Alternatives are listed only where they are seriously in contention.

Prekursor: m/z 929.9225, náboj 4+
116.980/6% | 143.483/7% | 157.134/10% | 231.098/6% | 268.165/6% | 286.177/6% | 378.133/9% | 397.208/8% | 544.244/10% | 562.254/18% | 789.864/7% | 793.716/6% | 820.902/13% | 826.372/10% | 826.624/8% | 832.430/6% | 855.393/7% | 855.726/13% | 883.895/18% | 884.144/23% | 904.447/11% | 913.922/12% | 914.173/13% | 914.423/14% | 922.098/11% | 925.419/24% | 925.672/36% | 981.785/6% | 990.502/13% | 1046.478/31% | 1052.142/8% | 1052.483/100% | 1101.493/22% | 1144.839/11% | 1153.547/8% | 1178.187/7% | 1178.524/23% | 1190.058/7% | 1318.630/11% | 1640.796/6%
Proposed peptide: ALTEM(ox)P(ox)DYQAADERPNNQPTTSTYGTANTENRK
Match probability: 0.35
Runners-up: another sequence or form (0.65)
Neutral mass: 3715.661 Da
Marked peaks: 157.134 a2, 231.098 int(TE), 268.165 b3-H2O, 286.177 b3, 378.133 int(TEM(ox)), 397.208 b4-H2O, 544.244 b5-H2O, 562.254 b5, 793.716 y21³⁺, 820.902 y15²⁺, 832.430 y7, 855.726 y23³⁺, 883.895 y31⁴⁺, 884.144 y31⁴⁺ 13C, 913.922 precursor-CH4SO⁴⁺, 914.173 precursor-CH4SO⁴⁺ 13C, 914.423 precursor-CH4SO⁴⁺ 13C2, 922.098 y25³⁺, 925.419 precursor-H2O⁴⁺, 925.672 precursor-NH3⁴⁺, 990.502 y9, 1052.483 y28³⁺, 1101.493 y29³⁺, 1153.547 y10, 1178.187 y31³⁺, 1178.524 y31³⁺ 13C, 1190.058 y21²⁺, 1318.630 y24²⁺, 1640.796 y15

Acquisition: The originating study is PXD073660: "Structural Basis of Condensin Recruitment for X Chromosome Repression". Sample origin: Caenorhabditis elegans. Experimental condition: treatment: BS3 cross-linking; dose: 0.5 mM BS3; extract: in-gel trypsin digest of cross-linked bands. Protease used: trypsin. MS instrument: Orbitrap Ascend.